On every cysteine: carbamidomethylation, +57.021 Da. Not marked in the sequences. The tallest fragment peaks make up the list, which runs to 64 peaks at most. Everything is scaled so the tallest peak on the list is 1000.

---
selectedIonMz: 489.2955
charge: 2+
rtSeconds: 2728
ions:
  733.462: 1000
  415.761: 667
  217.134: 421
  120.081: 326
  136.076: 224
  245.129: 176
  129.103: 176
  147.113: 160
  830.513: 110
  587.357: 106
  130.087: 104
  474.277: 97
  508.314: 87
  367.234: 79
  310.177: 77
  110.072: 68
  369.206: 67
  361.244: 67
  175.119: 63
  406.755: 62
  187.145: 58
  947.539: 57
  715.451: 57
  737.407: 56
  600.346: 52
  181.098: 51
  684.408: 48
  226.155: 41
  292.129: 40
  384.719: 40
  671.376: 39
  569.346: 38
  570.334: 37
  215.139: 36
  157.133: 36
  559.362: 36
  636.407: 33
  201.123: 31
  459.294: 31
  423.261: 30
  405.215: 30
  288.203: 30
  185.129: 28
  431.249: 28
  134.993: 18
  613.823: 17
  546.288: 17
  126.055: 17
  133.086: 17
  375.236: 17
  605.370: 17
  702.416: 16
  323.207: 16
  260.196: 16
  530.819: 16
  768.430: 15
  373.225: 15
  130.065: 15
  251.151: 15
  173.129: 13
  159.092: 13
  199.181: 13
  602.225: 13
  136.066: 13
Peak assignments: 120.08 immonium F, 129.10 y1-H2O, 130.09 y1-NH3, 147.11 y1, 187.15 int. TL-CO, 215.14 int. TL, 217.13 a2, 226.16 int. PK, 245.13 b2, 260.20 y2, 323.21 int. PPK, 361.24 y3, 367.23 y6 2+, 373.23 int. PKF, 406.76 y7-H2O 2+, 415.76 y7 2+, 508.31 y4, 587.36 int. PKFTL, 636.41 y5, 684.41 int. PPKFTL, 715.45 y6-H2O, 733.46 y6, 830.51 y7
Best hit: FPPKFTLK (prob. 0.99)
Modified residues: none
Molecular formula: C50H76N10O10
Calculated mass: 976.5746 Da
Explained intensity: 71%
Cleavages seen: 7 of 7
From protein: Prelamin-A/C (LMNA, P02545)
Location: 483-490
Observed mass: 976.576 Da
Residues the ladder does not order: none

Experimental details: Sample from Homo sapiens. The peptides result from digestion with trypsin. MS/MS fragmentation: HCD.